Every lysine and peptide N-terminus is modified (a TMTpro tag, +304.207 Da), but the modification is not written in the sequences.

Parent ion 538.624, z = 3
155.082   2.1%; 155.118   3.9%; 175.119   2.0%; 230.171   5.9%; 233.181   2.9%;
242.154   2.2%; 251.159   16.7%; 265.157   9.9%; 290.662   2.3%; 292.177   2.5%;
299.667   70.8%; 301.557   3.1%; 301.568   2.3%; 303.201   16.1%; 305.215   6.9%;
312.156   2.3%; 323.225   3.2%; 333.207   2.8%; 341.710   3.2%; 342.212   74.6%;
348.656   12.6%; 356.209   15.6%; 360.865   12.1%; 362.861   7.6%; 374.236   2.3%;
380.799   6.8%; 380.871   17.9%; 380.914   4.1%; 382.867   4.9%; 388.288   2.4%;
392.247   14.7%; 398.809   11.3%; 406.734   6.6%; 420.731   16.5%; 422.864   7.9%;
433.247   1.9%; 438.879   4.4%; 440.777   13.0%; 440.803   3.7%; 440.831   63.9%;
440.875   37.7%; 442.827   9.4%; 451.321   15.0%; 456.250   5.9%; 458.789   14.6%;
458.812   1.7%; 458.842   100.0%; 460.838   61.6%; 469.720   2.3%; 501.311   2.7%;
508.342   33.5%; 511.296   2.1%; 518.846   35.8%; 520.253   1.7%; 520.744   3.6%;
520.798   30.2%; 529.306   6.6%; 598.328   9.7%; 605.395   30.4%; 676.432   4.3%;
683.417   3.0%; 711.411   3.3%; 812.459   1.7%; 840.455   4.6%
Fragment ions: y1 (451.321); y2 (508.342); y3 (605.395); y3++ (303.201); y4 (676.432); b1 (392.247); b2 (529.306); b2++ (265.157); b3++ (348.656); b5++ (469.720); b2-H2O (511.296); b3-H3PO4 (598.328); b3-H3PO4++ (299.667); b4-H3PO4 (711.411); b4-H3PO4++ (356.209); b5-H3PO4 (840.455); b5-H3PO4++ (420.731); b6-H3PO4++ (456.250); a2 (501.311); cleaved tag (305.215)
Potential peptides: {"SHS[+79.9663]LEAPGK": "high"}
Mods: phosphorylation on S3; Share of listed intensity explained: 32%; Bond coverage: 7 of 8; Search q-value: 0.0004; Source protein: Disks large-associated protein 3 (Dlgap3, Q6PFD5); Position in protein: 183-191; Neutral mass: 1612.850 Da; Residues whose order the peaks leave open: L4-E5

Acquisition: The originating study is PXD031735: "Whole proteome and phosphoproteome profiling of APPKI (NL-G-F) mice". Sampled organism(s): Mus musculus. Conditions of this sample: material: brain. The sample was digested using trypsin. Instrument: Q Exactive HF; fragmentation: HCD.